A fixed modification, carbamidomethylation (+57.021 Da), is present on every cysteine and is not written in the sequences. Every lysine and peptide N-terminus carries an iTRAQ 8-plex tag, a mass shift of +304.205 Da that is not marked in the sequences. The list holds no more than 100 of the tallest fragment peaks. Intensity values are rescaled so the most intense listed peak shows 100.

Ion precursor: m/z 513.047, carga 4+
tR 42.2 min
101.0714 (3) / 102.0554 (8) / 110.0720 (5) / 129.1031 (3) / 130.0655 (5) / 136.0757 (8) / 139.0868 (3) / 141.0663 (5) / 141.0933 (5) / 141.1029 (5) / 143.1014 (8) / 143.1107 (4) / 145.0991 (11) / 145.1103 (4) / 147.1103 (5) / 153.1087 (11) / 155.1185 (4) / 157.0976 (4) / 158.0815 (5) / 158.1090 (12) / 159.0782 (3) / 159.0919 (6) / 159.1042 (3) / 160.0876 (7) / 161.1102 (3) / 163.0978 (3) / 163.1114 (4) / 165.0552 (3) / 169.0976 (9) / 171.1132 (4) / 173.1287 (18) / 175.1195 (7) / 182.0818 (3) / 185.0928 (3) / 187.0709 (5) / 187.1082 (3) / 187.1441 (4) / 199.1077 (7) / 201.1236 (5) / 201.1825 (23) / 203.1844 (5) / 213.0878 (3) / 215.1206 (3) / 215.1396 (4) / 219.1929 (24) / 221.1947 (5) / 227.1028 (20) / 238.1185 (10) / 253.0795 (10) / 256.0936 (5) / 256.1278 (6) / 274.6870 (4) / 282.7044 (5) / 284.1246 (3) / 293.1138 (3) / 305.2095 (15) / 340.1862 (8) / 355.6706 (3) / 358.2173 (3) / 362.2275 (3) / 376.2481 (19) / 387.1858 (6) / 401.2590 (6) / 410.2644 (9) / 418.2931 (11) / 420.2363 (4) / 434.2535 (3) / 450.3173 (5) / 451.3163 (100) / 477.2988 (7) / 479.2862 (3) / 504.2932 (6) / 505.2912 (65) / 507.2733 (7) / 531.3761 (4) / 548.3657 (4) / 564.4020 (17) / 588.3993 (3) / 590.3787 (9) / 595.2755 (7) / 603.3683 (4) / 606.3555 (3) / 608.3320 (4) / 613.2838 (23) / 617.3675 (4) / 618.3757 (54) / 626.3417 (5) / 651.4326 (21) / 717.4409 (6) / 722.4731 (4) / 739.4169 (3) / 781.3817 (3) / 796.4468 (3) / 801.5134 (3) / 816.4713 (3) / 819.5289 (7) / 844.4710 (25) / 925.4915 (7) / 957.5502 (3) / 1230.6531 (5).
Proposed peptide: AELPELGTDPASIK (0.99)
Monoisotopic mass: 2048.1615 Da; Bonds covered: 10 of 13; From protein: Talin-1 (C7M84_017128, A0A423SL60); Protein positions: 237-250; Species: Penaeus vannamei; Measured neutral mass: 2048.159 Da
Peak identities:
102.0554,E immonium
141.1029,int(PA-CO)
169.0976,int(PA)
171.1132,int(LG)
173.1287,int(SI-CO)
185.0928,int(DP-CO)
199.1077,int(PE-CO)
201.1236,int(SI)
213.0878,int(DP)
227.1028,int(PE)
238.1185,int(PAS-H2O)
256.1278,int(PAS)
282.7044,y2++
284.1246,int(DPA)
305.2095,intact tag
340.1862,int(ELP)
376.2481,b1
387.1858,int(LGTD)
401.2590,y5-H2O++
410.2644,y5++
451.3163,y1
477.2988,a2
505.2912,b2
564.4020,y2
590.3787,a3
613.2838,int(PELGTD)
618.3757,b3
651.4326,y3
722.4731,y4
801.5134,y5-H2O
816.4713,a5
819.5289,y5
844.4710,b5
957.5502,b6
1230.6531,b9

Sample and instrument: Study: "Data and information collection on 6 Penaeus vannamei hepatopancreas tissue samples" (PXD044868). The material is from Penaeus vannamei. Sample details: material: hepatopancreas; treatment: white spot syndrome virus infection; time: 12 h post infection. The digestion used trypsin. The measurements were made on Q Exactive HF.